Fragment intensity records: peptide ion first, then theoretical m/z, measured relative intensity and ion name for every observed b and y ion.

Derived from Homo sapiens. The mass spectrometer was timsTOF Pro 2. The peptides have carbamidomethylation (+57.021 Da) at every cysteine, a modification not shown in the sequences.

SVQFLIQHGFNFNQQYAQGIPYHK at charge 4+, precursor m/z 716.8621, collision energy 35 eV
1332.670  1991 [y11]
1271.653  2668 [b11]
1204.611  3474 [y10]
1157.610  3899 [b10]
1104.535  3687 [b19^2]
1076.552  3093 [y9]
976.476  6016 [b16^2]
956.460  2288 [y16^2]
913.489  3262 [y8]
894.944  6104 [b15^2]
854.416  2373 [y14^2]
842.452  3645 [y7]
797.394  2500 [y13^2]
723.860  4321 [y12^2]
714.393  10000 [y6]
657.372  2668 [y5]
602.809  5425 [y10^2]
575.319  3899 [b5]
544.288  9536 [y4]
538.780  381 [y9^2]
462.235  1823 [b4]
457.248  3899 [y8^2]
447.235  5762 [y3]
421.730  5044 [y7^2]
315.166  2119 [b3]
284.172  2076 [y2]
272.648  3899 [y4^2]
187.108  890 [b2]

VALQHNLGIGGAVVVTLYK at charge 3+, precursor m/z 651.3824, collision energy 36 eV
1230.695  737 [b13]
1176.699  1550 [y12]
1131.627  2015 [b12]
1119.677  2983 [y11]
1060.590  698 [b11]
1006.593  3992 [y10]
1003.568  2209 [b10]
949.572  2520 [y9]
946.547  1783 [b9]
927.036  3372 [y18^2]
892.550  2404 [y8]
891.517  2947 [y17^2]
833.463  3218 [b8]
821.513  3799 [y7]
776.441  2325 [b7]
770.946  2791 [y15^2]
722.445  10000 [y6]
665.385  2908 [b14^2]
663.357  6396 [b6]
623.376  7173 [y5]
615.851  3218 [b13^2]
566.317  2598 [b12^2]
549.314  4844 [b5]
530.799  6201 [b11^2]
524.308  2751 [y4]
502.288  7363 [b10^2]
473.777  4961 [b9^2]
423.260  2520 [y3]
417.235  4419 [b8^2]
388.724  2286 [b7^2]
332.182  3450 [b6^2]
310.176  2712 [y2]

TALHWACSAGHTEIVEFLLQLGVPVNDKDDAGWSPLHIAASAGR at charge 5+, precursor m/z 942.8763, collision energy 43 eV
1287.657  2732 [y25^2]
1223.627  6396 [y24^2]
1218.112  3604 [b22^2]
1167.085  5698 [y23^2]
1133.060  5757 [b20^2]
1089.040  5640 [y21^2]
1069.030  3489 [b19^2]
1055.473  1686 [b10]
1012.488  10000 [b18^2]
992.564  4651 [y10]
955.946  5640 [b17^2]
933.958  4187 [y18^2]
882.412  2849 [b16^2]
817.891  8022 [b15^2]
812.397  7559 [y16^2]
782.427  2094 [y8]
711.815  4941 [b13^2]
680.352  3430 [b6]
645.368  4302 [y7]
609.314  5117 [b5]
596.769  4243 [b11^2]
540.301  5698 [y11^2]
532.284  4768 [y6]
496.785  5522 [y10^2]
391.717  7676 [y8^2]
390.210  4827 [y4]

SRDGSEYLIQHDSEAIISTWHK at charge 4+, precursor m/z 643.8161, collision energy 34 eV
1149.553  3105 [b10]
1021.495  1250 [b9]
955.536  2983 [y8]
908.411  1774 [b8]
901.421  2218 [b16^2]
884.499  2097 [y7]
844.879  10000 [b15^2]
809.361  2703 [b14^2]
795.327  3872 [b7]
776.381  5566 [y13^2]
771.415  6694 [y6]
744.839  2339 [b13^2]
712.352  4275 [y12^2]
701.323  7500 [b12^2]
658.331  5039 [y5]
643.822  4233 [y11^2]
643.810  5322 [b11^2]
632.263  3708 [b6]
571.299  1613 [y4]
470.251  3992 [y3]
454.709  3347 [b8^2]
416.189  1976 [b4]
329.669  5361 [y5^2]

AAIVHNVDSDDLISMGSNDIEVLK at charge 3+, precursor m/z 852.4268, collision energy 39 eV
1450.717  1482 [b14]
1363.685  3621 [b13]
1305.672  2017 [y12]
1250.601  2551 [b12]
1192.588  2469 [y11]
1148.542  3374 [b22^2]
1137.517  2222 [b11]
1105.556  3044 [y10]
1101.023  2593 [y20^2]
1099.008  3210 [b21^2]
1034.486  3621 [b20^2]
1032.494  2756 [y19^2]
1022.490  1482 [b10]
975.472  1852 [y18^2]
974.515  4568 [y9]
917.494  2881 [y8]
907.463  1852 [b9]
830.462  1235 [y7]
820.431  1975 [b8]
725.862  5063 [b14^2]
716.419  535 [y6]
705.404  6172 [b7]
682.346  4321 [b13^2]
653.340  3992 [y12^2]
625.804  3662 [b12^2]
606.336  2305 [b6]
601.392  3044 [y5]
596.798  3828 [y11^2]
569.262  10000 [b11^2]
553.282  5596 [y10^2]
492.293  2964 [b5]
488.308  3333 [y4]
359.265  6133 [y3]
260.197  4155 [y2]

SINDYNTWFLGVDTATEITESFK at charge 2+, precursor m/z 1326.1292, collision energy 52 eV
1397.679  4138 [y13]
1241.590  6465 [y11]
1025.515  4053 [y9]
954.478  4224 [y8]
808.347  1552 [b7]
724.388  6206 [y6]
611.304  4915 [y5]
381.213  10000 [y3]

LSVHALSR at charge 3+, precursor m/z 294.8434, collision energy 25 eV
682.399  1678 [y6]
583.331  9741 [y5]
446.272  10000 [y4]
437.251  210 [b4]
375.235  1888 [y3]
300.192  2028 [b3]
292.169  1865 [y5^2]
262.151  3428 [y2]

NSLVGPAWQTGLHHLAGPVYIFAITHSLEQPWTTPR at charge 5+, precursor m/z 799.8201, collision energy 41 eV
1636.844  1152 [y14]
1452.723  1727 [y12]
1386.224  3560 [y24^2]
1351.675  3403 [y11]
1322.705  3560 [b25^2]
1249.166  471 [y22^2]
1215.640  3037 [b23^2]
1214.616  2198 [y10]
1180.121  4346 [b22^2]
1128.594  1256 [y19^2]
1127.584  2461 [y9]
1106.587  2932 [b21^2]
1054.532  4136 [b10]
1050.045  5132 [b20^2]
1030.534  5288 [y17^2]
1014.500  3560 [y8]
968.513  4136 [b19^2]
949.002  6909 [y16^2]
918.979  5132 [b18^2]
892.460  10000 [y15^2]
885.458  2722 [y7]
870.452  4556 [b17^2]
825.425  3403 [b8]
818.926  4607 [y14^2]
783.407  7803 [y13^2]
757.399  9058 [y6]
749.881  3718 [b14^2]
726.865  5918 [y12^2]
681.352  2878 [b13^2]
676.341  4136 [y11^2]
660.346  5498 [y5]
639.346  4712 [b7]
474.267  3455 [y4]
414.235  3193 [b4]
379.203  5342 [y6^2]
373.219  3455 [y3]
315.166  4451 [b3]

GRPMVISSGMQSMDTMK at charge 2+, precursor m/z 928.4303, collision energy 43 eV
1231.592  6509 [b12]
1115.453  849 [y10]
1028.421  2358 [y9]
712.300  10000 [y6]
625.268  1698 [y5]
379.201  7358 [y3]